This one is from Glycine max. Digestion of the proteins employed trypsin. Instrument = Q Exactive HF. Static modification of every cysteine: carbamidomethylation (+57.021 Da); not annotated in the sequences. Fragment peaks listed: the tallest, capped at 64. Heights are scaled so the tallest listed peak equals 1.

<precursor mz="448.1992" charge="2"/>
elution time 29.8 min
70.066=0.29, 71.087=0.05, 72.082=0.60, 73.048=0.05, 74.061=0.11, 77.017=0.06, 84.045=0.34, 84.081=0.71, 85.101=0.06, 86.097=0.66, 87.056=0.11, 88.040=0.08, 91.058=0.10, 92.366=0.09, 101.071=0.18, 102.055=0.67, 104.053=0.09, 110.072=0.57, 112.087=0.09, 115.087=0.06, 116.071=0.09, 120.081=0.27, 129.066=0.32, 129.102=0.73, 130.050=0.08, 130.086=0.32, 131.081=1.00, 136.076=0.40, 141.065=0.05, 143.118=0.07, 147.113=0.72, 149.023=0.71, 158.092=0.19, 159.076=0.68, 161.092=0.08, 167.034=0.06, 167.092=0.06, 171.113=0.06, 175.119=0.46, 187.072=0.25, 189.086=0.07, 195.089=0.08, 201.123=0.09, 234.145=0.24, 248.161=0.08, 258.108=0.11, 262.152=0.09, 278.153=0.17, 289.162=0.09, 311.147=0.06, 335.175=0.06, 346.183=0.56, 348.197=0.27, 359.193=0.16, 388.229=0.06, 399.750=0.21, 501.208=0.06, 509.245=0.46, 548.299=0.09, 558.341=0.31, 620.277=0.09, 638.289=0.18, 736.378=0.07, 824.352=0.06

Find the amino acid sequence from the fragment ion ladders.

The neutral mass of the precursor (m/z 448.1992, 2+) is 894.384 Da.

y series | from C-terminus | start H2O + H+ (19.018):
y1 175.119: +156.101 = R
y 289.162: +114.043 = a gap consistent with N, or G + G
y 346.183: +57.021 = G
y 509.245: +163.062 = Y
y 638.289: +129.044 = E
y 824.352: +186.063 = possibly W, or A + D, or E + G (order not shown)
MH+ minus the last y ion: 71.04 = A

b ladder, starting at 1.007 for a proton, read from the N-terminus:
b 129.066: +128.059 = possibly Q, or A + G (order not shown)
b 258.108: +129.042 = E

The complement of y 824.352 lies 57.02 from b 129.066: G

That gives AGEEYG[114.043]R; these steps do not settle the rest.

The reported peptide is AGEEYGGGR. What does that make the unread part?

The gap of 114.043 is GG, calculated 114.043.
Peptide mass: 894.383 Da (calculated).

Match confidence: secure, 99%
Fragment assignments:
* 84.045 = immonium E-H2O
* 101.071 = a2
* 102.055 = immonium E
* 112.087 = immonium R-NH3
* 129.066 = b2
* 136.076 = immonium Y
* 158.092 = y1-NH3
* 175.119 = y1
* 258.108 = b3
* 289.162 = y3
* 346.183 = y4
* 509.245 = y5
* 620.277 = y6-H2O
* 638.289 = y6
* 824.352 = y8